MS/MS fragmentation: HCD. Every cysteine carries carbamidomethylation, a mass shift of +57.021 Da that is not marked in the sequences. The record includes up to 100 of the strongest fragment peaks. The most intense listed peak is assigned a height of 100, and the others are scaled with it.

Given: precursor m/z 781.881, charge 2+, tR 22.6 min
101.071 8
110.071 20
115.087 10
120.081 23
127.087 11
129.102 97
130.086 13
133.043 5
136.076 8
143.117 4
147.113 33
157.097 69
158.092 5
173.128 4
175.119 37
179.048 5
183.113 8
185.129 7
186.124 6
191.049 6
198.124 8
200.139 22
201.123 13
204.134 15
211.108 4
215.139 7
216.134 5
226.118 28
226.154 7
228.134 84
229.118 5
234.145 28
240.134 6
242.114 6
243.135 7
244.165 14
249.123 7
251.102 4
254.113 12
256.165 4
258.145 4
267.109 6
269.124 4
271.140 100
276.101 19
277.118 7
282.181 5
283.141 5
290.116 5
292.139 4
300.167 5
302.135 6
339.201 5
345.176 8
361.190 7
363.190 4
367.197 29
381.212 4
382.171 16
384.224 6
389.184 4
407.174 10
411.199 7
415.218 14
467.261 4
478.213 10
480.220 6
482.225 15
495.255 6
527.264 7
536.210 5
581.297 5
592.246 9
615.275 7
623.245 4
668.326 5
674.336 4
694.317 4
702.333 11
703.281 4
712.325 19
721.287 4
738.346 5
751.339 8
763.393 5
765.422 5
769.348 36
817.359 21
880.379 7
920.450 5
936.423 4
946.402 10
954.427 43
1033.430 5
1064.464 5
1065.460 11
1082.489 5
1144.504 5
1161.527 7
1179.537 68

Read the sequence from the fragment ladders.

Precursor: m/z 781.881; charge: 2+; neutral mass: 1561.747 Da.

y fragments, read from the C-terminus, starting with one water and one proton (19.018):
y1 147.113: +128.095 = K
y2 234.145: +87.032 = S
y3 363.190: +129.045 = E
y4 478.213: +115.023 = D
y5 615.275: +137.062 = H
y6 712.325: +97.050 = P
y7 769.348: +57.023 = G
y9 954.427: +185.079 = a gap, perhaps A + N, or G + Q
y10 1082.489: +128.062 = Q
y11 1179.537: +97.048 = P
Beyond the last y ion, up to the whole peptide (MH+): 383.22 = an unresolved gap

In the b series, reading runs from the N-terminus and begins at a proton (1.007):
b? 157.097: +156.090 = a gap, perhaps R, or G + V
b? 271.140: +114.043 = N
b? 384.224: +113.084 = L/I

These steps get as far as [gap 156.090]NLPQ[gap 185.079]GPHDESK, leaving the gaps open. I and L are not distinguished.

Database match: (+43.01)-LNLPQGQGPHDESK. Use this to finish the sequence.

156.090: (+43.01)-L, 156.090 by calculation
185.079: GQ, 185.080 by calculation
Its calculated mass is 1561.748 Da, and the precursor gives 1561.747.

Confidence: 99%
Annotated peaks: 147.11 (y1), 234.15 (y2), 363.19 (y3), 478.21 (y4), 615.28 (y5), 712.33 (y6), 769.35 (y7), 954.43 (y9), 1082.49 (y10), 1179.54 (y11), 157.10 (b1), 271.14 (b2), 384.22 (b3), 130.09 (y1-NH3), 216.13 (y2-H2O), 345.18 (y3-H2O), 694.32 (y6-H2O), 751.34 (y7-H2O), 880.38 (y8-NH3), 936.42 (y9-H2O), 1065.46 (y10-NH3), 1161.53 (y11-H2O), 254.11 (b2-NH3), 367.20 (b3-NH3), 129.10 (a1), 198.12 (internal PQ-CO), 200.14 (internal NL-CO), 226.12 (internal PQ), 228.13 (internal NL), 283.14 (internal PQG), 292.14 (internal GPH), 339.20 (internal LPQ), 411.20 (internal PQGQ), 101.07 (imm. Q), 110.07 (imm. H)